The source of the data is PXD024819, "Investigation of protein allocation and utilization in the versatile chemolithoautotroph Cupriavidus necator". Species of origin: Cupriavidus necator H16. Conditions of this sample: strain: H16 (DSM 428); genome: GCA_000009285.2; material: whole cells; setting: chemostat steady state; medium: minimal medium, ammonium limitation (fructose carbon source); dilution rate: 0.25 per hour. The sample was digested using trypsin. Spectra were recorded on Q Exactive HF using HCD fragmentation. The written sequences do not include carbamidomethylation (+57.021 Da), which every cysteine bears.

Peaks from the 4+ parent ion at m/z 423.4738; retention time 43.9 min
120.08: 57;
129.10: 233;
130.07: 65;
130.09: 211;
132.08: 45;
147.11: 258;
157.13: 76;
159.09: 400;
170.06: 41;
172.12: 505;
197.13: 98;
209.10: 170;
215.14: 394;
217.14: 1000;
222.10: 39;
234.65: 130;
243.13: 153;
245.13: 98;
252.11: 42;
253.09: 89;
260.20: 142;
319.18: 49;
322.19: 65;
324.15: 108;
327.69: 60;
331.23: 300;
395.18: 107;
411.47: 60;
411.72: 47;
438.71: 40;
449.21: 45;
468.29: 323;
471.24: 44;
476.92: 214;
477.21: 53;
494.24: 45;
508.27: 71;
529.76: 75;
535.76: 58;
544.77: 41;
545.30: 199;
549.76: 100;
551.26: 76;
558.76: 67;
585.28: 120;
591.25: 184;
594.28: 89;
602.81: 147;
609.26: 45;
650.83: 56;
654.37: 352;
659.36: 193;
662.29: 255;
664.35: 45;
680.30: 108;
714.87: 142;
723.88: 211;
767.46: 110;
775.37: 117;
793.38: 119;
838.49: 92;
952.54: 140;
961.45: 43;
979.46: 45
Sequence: MIELDHNALWHALK 0.99
Formula: C77H119N21O20S; Cleavages seen: 12 of 13; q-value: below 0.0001; Protein: Large ribosomal subunit protein bL25 (rplY, Q0KEP9); Location: 38-51; Organism: Cupriavidus necator
Annotated peaks:
y1: 147.11
y2: 260.20
y3: 331.23
y4: 468.29
y4^2+: 234.65
y5: 654.37
y5^2+: 327.69
y6: 767.46
y7: 838.49
y8: 952.54
y9^2+: 545.30
y10^2+: 602.81
y11^2+: 659.36
y12^2+: 723.88
b2: 245.13
y1-H2O: 129.10
y1-NH3: 130.09
y5-NH3^2+: 319.18
y12-H2O^2+: 714.87
a2: 217.14
internal HA: 209.10
internal IE-CO: 215.14
internal IE: 243.13
internal HN: 252.11
internal DH: 253.09
internal HAL: 322.19
internal WH: 324.15
internal WHA: 395.18
internal IELD: 471.24
internal ALWH: 508.27
immonium W: 159.09